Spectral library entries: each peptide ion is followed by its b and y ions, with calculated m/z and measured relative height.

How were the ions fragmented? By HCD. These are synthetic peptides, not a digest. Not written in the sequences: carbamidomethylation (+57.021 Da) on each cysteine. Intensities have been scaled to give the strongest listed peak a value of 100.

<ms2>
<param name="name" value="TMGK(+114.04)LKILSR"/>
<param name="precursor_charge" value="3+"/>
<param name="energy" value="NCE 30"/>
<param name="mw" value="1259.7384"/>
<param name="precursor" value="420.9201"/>
<data>
  <pt mz="175.119" intensity="3.0" assignment="y1"/>
  <pt mz="233.095" intensity="4.0" assignment="b2"/>
  <pt mz="262.151" intensity="4.0" assignment="y2"/>
  <pt mz="365.253" intensity="1.0" assignment="y6²⁺"/>
  <pt mz="375.235" intensity="10.0" assignment="y3"/>
  <pt mz="486.322" intensity="24.0" assignment="y7²⁺"/>
  <pt mz="488.319" intensity="14.0" assignment="y4"/>
  <pt mz="514.832" intensity="100.0" assignment="y8²⁺"/>
  <pt mz="580.353" intensity="29.0" assignment="y9²⁺"/>
  <pt mz="616.414" intensity="13.0" assignment="y5"/>
  <pt mz="729.498" intensity="18.0" assignment="y6"/>
</data>
</ms2>

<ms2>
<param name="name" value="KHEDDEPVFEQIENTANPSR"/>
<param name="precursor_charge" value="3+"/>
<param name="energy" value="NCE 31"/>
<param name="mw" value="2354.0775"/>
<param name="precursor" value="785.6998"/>
<data>
  <pt mz="175.119" intensity="10.0" assignment="y1"/>
  <pt mz="262.151" intensity="2.0" assignment="y2"/>
  <pt mz="266.161" intensity="3.0" assignment="b2"/>
  <pt mz="359.204" intensity="48.0" assignment="y3"/>
  <pt mz="395.204" intensity="3.0" assignment="b3"/>
  <pt mz="426.180" intensity="25.0" assignment="b7²⁺"/>
  <pt mz="473.247" intensity="30.0" assignment="y4"/>
  <pt mz="475.714" intensity="13.0" assignment="b8²⁺"/>
  <pt mz="544.284" intensity="29.0" assignment="y5"/>
  <pt mz="549.249" intensity="17.0" assignment="b9²⁺"/>
  <pt mz="613.770" intensity="23.0" assignment="b10²⁺"/>
  <pt mz="625.258" intensity="10.0" assignment="b5"/>
  <pt mz="645.331" intensity="24.0" assignment="y6"/>
  <pt mz="677.799" intensity="29.0" assignment="b11²⁺"/>
  <pt mz="734.341" intensity="12.0" assignment="b12²⁺"/>
  <pt mz="754.300" intensity="27.0" assignment="b6"/>
  <pt mz="759.374" intensity="54.0" assignment="y7"/>
  <pt mz="888.417" intensity="100.0" assignment="y8"/>
  <pt mz="906.408" intensity="3.0" assignment="b15²⁺"/>
  <pt mz="950.421" intensity="55.0" assignment="b8"/>
  <pt mz="1001.501" intensity="38.0" assignment="y9"/>
  <pt mz="1097.490" intensity="21.0" assignment="b9"/>
  <pt mz="1129.560" intensity="15.0" assignment="y10"/>
  <pt mz="1226.532" intensity="18.0" assignment="b10"/>
  <pt mz="1258.602" intensity="4.0" assignment="y11"/>
  <pt mz="1354.591" intensity="9.0" assignment="b11"/>
</data>
</ms2>

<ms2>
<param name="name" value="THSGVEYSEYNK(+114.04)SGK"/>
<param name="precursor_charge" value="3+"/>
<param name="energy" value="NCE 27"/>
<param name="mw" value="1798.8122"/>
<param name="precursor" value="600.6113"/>
<data>
  <pt mz="147.113" intensity="6.0" assignment="y1"/>
  <pt mz="204.134" intensity="13.0" assignment="y2"/>
  <pt mz="239.114" intensity="34.0" assignment="b2"/>
  <pt mz="291.166" intensity="33.0" assignment="y3"/>
  <pt mz="306.143" intensity="3.0" assignment="b6²⁺"/>
  <pt mz="324.177" intensity="3.0" assignment="y5²⁺"/>
  <pt mz="326.146" intensity="7.0" assignment="b3"/>
  <pt mz="383.167" intensity="3.0" assignment="b4"/>
  <pt mz="387.674" intensity="8.0" assignment="b7²⁺"/>
  <pt mz="405.709" intensity="24.0" assignment="y6²⁺"/>
  <pt mz="431.190" intensity="11.0" assignment="b8²⁺"/>
  <pt mz="470.230" intensity="5.0" assignment="y7²⁺"/>
  <pt mz="482.236" intensity="27.0" assignment="b5"/>
  <pt mz="495.712" intensity="5.0" assignment="b9²⁺"/>
  <pt mz="513.746" intensity="16.0" assignment="y8²⁺"/>
  <pt mz="533.304" intensity="30.0" assignment="y4"/>
  <pt mz="595.278" intensity="18.0" assignment="y9²⁺"/>
  <pt mz="611.278" intensity="100.0" assignment="b6"/>
  <pt mz="634.265" intensity="2.0" assignment="b11²⁺"/>
  <pt mz="647.347" intensity="70.0" assignment="y5"/>
  <pt mz="659.799" intensity="3.0" assignment="y10²⁺"/>
  <pt mz="737.844" intensity="3.0" assignment="y12²⁺"/>
  <pt mz="755.334" intensity="5.0" assignment="b12²⁺"/>
  <pt mz="774.342" intensity="49.0" assignment="b7"/>
  <pt mz="781.360" intensity="19.0" assignment="y13²⁺"/>
  <pt mz="798.850" intensity="2.0" assignment="b13²⁺"/>
  <pt mz="810.410" intensity="93.0" assignment="y6"/>
  <pt mz="827.361" intensity="2.0" assignment="b14²⁺"/>
  <pt mz="861.374" intensity="20.0" assignment="b8"/>
  <pt mz="939.453" intensity="40.0" assignment="y7"/>
  <pt mz="990.416" intensity="46.0" assignment="b9"/>
  <pt mz="1026.485" intensity="44.0" assignment="y8"/>
  <pt mz="1153.480" intensity="6.0" assignment="b10"/>
  <pt mz="1189.548" intensity="10.0" assignment="y9"/>
  <pt mz="1267.523" intensity="3.0" assignment="b11"/>
  <pt mz="1318.591" intensity="3.0" assignment="y10"/>
</data>
</ms2>

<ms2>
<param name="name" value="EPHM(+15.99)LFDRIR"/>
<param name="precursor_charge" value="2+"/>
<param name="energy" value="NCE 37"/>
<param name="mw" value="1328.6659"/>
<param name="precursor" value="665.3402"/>
<data>
  <pt mz="175.119" intensity="83.3" assignment="y1"/>
  <pt mz="227.103" intensity="4.8" assignment="b2"/>
  <pt mz="288.203" intensity="35.7" assignment="y2"/>
  <pt mz="364.162" intensity="28.6" assignment="b3"/>
  <pt mz="410.245" intensity="11.9" assignment="y6²⁺"/>
  <pt mz="444.304" intensity="100.0" assignment="y3"/>
  <pt mz="511.197" intensity="4.8" assignment="b4"/>
  <pt mz="552.293" intensity="16.7" assignment="y8²⁺"/>
  <pt mz="559.331" intensity="7.1" assignment="y4"/>
  <pt mz="578.284" intensity="4.8" assignment="b9²⁺"/>
  <pt mz="600.819" intensity="28.6" assignment="y9²⁺"/>
  <pt mz="706.399" intensity="14.3" assignment="y5"/>
  <pt mz="819.484" intensity="16.7" assignment="y6"/>
</data>
</ms2>

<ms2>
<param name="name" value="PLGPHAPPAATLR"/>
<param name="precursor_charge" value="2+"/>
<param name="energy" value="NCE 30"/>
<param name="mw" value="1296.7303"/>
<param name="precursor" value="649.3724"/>
<data>
  <pt mz="175.119" intensity="6.0" assignment="y1"/>
  <pt mz="211.144" intensity="4.0" assignment="b2"/>
  <pt mz="268.166" intensity="4.0" assignment="b3"/>
  <pt mz="363.219" intensity="1.0" assignment="y7²⁺"/>
  <pt mz="467.267" intensity="7.0" assignment="y9²⁺"/>
  <pt mz="502.277" intensity="9.0" assignment="b5"/>
  <pt mz="515.793" intensity="11.0" assignment="y10²⁺"/>
  <pt mz="544.304" intensity="33.0" assignment="y11²⁺"/>
  <pt mz="573.314" intensity="35.0" assignment="b6"/>
  <pt mz="600.846" intensity="16.0" assignment="y12²⁺"/>
  <pt mz="628.378" intensity="4.0" assignment="y6"/>
  <pt mz="725.430" intensity="100.0" assignment="y7"/>
  <pt mz="796.468" intensity="26.0" assignment="y8"/>
  <pt mz="933.526" intensity="6.0" assignment="y9"/>
  <pt mz="1030.579" intensity="4.0" assignment="y10"/>
  <pt mz="1087.601" intensity="7.0" assignment="y11"/>
  <pt mz="1123.626" intensity="3.0" assignment="b12"/>
</data>
</ms2>

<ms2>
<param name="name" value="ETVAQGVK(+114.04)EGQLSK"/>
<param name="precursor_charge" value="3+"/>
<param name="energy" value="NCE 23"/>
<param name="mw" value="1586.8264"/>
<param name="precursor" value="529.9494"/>
<data>
  <pt mz="147.113" intensity="2.0" assignment="y1"/>
  <pt mz="231.098" intensity="3.0" assignment="b2"/>
  <pt mz="234.145" intensity="4.0" assignment="y2"/>
  <pt mz="347.229" intensity="2.0" assignment="y3"/>
  <pt mz="452.248" intensity="43.0" assignment="y7²⁺"/>
  <pt mz="475.287" intensity="1.0" assignment="y4"/>
  <pt mz="501.783" intensity="7.0" assignment="y8²⁺"/>
  <pt mz="530.293" intensity="100.0" assignment="y9²⁺"/>
  <pt mz="532.309" intensity="14.0" assignment="y5"/>
  <pt mz="594.323" intensity="18.0" assignment="y10²⁺"/>
  <pt mz="629.841" intensity="49.0" assignment="y11²⁺"/>
  <pt mz="661.352" intensity="20.0" assignment="y6"/>
  <pt mz="679.375" intensity="21.0" assignment="y12²⁺"/>
  <pt mz="729.899" intensity="3.0" assignment="y13²⁺"/>
  <pt mz="903.489" intensity="4.0" assignment="y7"/>
  <pt mz="1059.579" intensity="3.0" assignment="y9"/>
</data>
</ms2>

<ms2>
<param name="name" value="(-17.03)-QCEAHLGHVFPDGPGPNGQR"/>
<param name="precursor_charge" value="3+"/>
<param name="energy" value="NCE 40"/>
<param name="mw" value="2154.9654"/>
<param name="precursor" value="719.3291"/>
<data>
  <pt mz="175.119" intensity="22.0" assignment="y1"/>
  <pt mz="272.070" intensity="21.0" assignment="b2"/>
  <pt mz="286.151" intensity="8.0" assignment="y5²⁺"/>
  <pt mz="303.178" intensity="2.0" assignment="y2"/>
  <pt mz="314.662" intensity="2.0" assignment="y6²⁺"/>
  <pt mz="360.199" intensity="10.0" assignment="y3"/>
  <pt mz="363.188" intensity="8.0" assignment="y7²⁺"/>
  <pt mz="391.699" intensity="3.0" assignment="y8²⁺"/>
  <pt mz="401.113" intensity="15.0" assignment="b3"/>
  <pt mz="458.690" intensity="35.0" assignment="b8²⁺"/>
  <pt mz="472.150" intensity="3.0" assignment="b4"/>
  <pt mz="474.242" intensity="5.0" assignment="y4"/>
  <pt mz="497.739" intensity="6.0" assignment="y10²⁺"/>
  <pt mz="508.224" intensity="3.0" assignment="b9²⁺"/>
  <pt mz="571.295" intensity="21.0" assignment="y5"/>
  <pt mz="609.209" intensity="64.0" assignment="b5"/>
  <pt mz="628.316" intensity="30.0" assignment="y6"/>
  <pt mz="722.293" intensity="29.0" assignment="b6"/>
  <pt mz="725.369" intensity="23.0" assignment="y7"/>
  <pt mz="779.314" intensity="52.0" assignment="b7"/>
  <pt mz="782.390" intensity="100.0" assignment="y8"/>
  <pt mz="897.417" intensity="19.0" assignment="y9"/>
  <pt mz="916.373" intensity="37.0" assignment="b8"/>
  <pt mz="994.470" intensity="29.0" assignment="y10"/>
  <pt mz="1015.441" intensity="6.0" assignment="b9"/>
  <pt mz="1141.538" intensity="6.0" assignment="y11"/>
  <pt mz="1162.510" intensity="1.0" assignment="b10"/>
</data>
</ms2>

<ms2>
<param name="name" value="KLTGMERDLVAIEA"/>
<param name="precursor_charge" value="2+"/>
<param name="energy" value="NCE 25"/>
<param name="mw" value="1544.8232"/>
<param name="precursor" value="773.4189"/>
<data>
  <pt mz="219.098" intensity="10.0" assignment="y2"/>
  <pt mz="242.186" intensity="6.0" assignment="b2"/>
  <pt mz="332.182" intensity="8.0" assignment="y3"/>
  <pt mz="403.219" intensity="5.0" assignment="y4"/>
  <pt mz="466.237" intensity="1.0" assignment="b8²⁺"/>
  <pt mz="502.287" intensity="2.0" assignment="y5"/>
  <pt mz="522.779" intensity="4.0" assignment="b9²⁺"/>
  <pt mz="531.296" intensity="1.0" assignment="b5"/>
  <pt mz="572.313" intensity="26.0" assignment="b10²⁺"/>
  <pt mz="607.832" intensity="84.0" assignment="b11²⁺"/>
  <pt mz="615.371" intensity="2.0" assignment="y6"/>
  <pt mz="660.339" intensity="2.0" assignment="b6"/>
  <pt mz="664.374" intensity="100.0" assignment="b12²⁺"/>
  <pt mz="728.895" intensity="89.0" assignment="b13²⁺"/>
  <pt mz="886.499" intensity="2.0" assignment="y8"/>
  <pt mz="931.467" intensity="3.0" assignment="b8"/>
  <pt mz="1015.542" intensity="2.0" assignment="y9"/>
  <pt mz="1044.551" intensity="4.0" assignment="b9"/>
  <pt mz="1143.619" intensity="12.0" assignment="b10"/>
  <pt mz="1203.604" intensity="4.0" assignment="y11"/>
  <pt mz="1214.656" intensity="16.0" assignment="b11"/>
  <pt mz="1304.651" intensity="12.0" assignment="y12"/>
  <pt mz="1327.740" intensity="8.0" assignment="b12"/>
  <pt mz="1417.736" intensity="3.0" assignment="y13"/>
</data>
</ms2>

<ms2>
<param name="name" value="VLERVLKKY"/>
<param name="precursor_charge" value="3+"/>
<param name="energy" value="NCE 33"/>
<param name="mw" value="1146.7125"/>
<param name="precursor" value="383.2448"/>
<data>
  <pt mz="182.081" intensity="30.0" assignment="y1"/>
  <pt mz="213.160" intensity="8.0" assignment="b2"/>
  <pt mz="249.655" intensity="2.0" assignment="b4²⁺"/>
  <pt mz="310.176" intensity="59.0" assignment="y2"/>
  <pt mz="403.766" intensity="8.0" assignment="y6²⁺"/>
  <pt mz="438.271" intensity="12.0" assignment="y3"/>
  <pt mz="468.287" intensity="48.0" assignment="y7²⁺"/>
  <pt mz="498.303" intensity="36.0" assignment="b4"/>
  <pt mz="524.829" intensity="100.0" assignment="y8²⁺"/>
  <pt mz="551.355" intensity="3.0" assignment="y4"/>
  <pt mz="597.372" intensity="3.0" assignment="b5"/>
  <pt mz="650.424" intensity="2.0" assignment="y5"/>
  <pt mz="806.525" intensity="3.0" assignment="y6"/>
  <pt mz="838.551" intensity="6.0" assignment="b7"/>
  <pt mz="935.567" intensity="4.0" assignment="y7"/>
</data>
</ms2>

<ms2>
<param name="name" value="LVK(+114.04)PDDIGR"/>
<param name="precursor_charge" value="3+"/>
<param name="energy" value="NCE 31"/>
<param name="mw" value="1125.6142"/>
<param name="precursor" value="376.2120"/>
<data>
  <pt mz="173.116" intensity="1.0" assignment="y3²⁺"/>
  <pt mz="175.119" intensity="16.0" assignment="y1"/>
  <pt mz="213.160" intensity="12.0" assignment="b2"/>
  <pt mz="228.152" intensity="2.0" assignment="b3²⁺"/>
  <pt mz="232.140" intensity="66.0" assignment="y2"/>
  <pt mz="336.669" intensity="17.0" assignment="y6²⁺"/>
  <pt mz="345.224" intensity="65.0" assignment="y3"/>
  <pt mz="391.706" intensity="1.0" assignment="b6²⁺"/>
  <pt mz="455.298" intensity="21.0" assignment="b3"/>
  <pt mz="457.738" intensity="10.0" assignment="y7²⁺"/>
  <pt mz="460.251" intensity="41.0" assignment="y4"/>
  <pt mz="575.278" intensity="36.0" assignment="y5"/>
  <pt mz="672.331" intensity="100.0" assignment="y6"/>
  <pt mz="782.404" intensity="2.0" assignment="b6"/>
</data>
</ms2>